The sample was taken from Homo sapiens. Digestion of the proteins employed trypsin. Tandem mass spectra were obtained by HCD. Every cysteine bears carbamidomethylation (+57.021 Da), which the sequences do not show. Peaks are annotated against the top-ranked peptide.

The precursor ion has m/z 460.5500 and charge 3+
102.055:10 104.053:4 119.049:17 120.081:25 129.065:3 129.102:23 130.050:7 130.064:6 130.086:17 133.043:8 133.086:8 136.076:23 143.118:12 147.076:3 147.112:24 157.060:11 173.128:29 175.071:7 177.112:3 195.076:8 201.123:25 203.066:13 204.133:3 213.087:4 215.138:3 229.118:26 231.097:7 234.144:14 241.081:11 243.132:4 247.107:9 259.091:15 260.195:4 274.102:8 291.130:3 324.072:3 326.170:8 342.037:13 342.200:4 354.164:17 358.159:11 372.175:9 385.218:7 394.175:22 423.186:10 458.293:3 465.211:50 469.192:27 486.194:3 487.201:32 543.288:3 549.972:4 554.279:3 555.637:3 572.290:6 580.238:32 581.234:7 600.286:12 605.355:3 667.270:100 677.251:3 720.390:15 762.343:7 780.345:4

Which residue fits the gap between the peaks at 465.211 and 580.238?
The step is 115.027; aspartate (D) has residue mass 115.027 and matches it.

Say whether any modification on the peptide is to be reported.
No, none.

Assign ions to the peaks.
{"a1": 102.06, "y1-H2O": 129.10, "y1-NH3": 130.09, "imm C(cam)": 133.04, "y1": 147.11, "internal LS-CO": 173.13, "internal SD-CO": 175.07, "internal LS": 201.12, "internal SD": 203.07, "internal EI-CO": 215.14, "internal ID": 229.12, "a2": 231.10, "y2": 234.14, "b2-H2O": 241.08, "internal EI": 243.13, "b2": 259.09, "internal SDA": 274.10, "internal IDI": 342.20, "b3-H2O": 354.16, "internal EID": 358.16, "b3": 372.18, "y3": 394.18, "y4": 465.21, "b4-H2O": 469.19, "b4": 487.20, "a5": 572.29, "y5": 580.24, "b5": 600.29, "y6": 667.27, "y7-H2O": 762.34}

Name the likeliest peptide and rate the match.
EEIDILSDACSK [99%]

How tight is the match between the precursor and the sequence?
Taking 460.5501 as the calculated m/z, the error equals -0.3 ppm.

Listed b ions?
b2, b3, b4 and b5.